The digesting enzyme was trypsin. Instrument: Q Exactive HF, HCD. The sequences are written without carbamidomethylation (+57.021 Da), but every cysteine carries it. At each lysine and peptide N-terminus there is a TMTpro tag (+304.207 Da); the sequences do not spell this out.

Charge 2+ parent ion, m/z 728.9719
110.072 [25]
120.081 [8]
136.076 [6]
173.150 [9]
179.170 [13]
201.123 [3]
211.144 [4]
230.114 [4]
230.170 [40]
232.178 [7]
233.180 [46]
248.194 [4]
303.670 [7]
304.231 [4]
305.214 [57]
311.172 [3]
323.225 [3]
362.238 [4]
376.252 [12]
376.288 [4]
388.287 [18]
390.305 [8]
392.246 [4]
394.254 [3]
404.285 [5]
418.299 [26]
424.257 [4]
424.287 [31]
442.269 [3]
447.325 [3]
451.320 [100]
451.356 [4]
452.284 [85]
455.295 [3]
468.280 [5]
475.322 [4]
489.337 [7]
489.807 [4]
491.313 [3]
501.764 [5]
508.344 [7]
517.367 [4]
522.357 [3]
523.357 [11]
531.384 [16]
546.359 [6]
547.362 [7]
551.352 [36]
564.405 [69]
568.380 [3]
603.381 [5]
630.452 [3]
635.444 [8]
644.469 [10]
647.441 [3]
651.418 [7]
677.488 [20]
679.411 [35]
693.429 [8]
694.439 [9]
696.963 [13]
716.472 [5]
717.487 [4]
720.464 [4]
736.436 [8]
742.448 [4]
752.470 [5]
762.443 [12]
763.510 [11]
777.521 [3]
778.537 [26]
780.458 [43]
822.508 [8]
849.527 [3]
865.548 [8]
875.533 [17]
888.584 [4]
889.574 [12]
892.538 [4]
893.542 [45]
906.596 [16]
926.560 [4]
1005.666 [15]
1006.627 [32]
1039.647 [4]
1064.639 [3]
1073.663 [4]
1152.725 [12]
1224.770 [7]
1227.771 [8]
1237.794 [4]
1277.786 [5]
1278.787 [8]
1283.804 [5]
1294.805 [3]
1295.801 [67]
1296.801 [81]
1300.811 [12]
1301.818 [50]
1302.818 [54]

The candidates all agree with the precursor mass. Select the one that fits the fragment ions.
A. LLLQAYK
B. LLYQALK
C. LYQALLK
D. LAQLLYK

LLYQALK (B). Totals of matched b and y ions: 7 for A, 12 for B, 8 for C and 5 for D.

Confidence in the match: high
Peaks accounted for:
451.320: y1
564.405: y2
635.444: y3
763.510: y4
926.560: y5
1039.647: y6
418.299: b1
531.384: b2
694.439: b3
822.508: b4
893.542: b5
1006.627: b6
875.533: b5-H2O
390.305: a1
865.548: a5
720.464: prec-NH3(2+)
136.076: imm(Y)
305.214: intact tag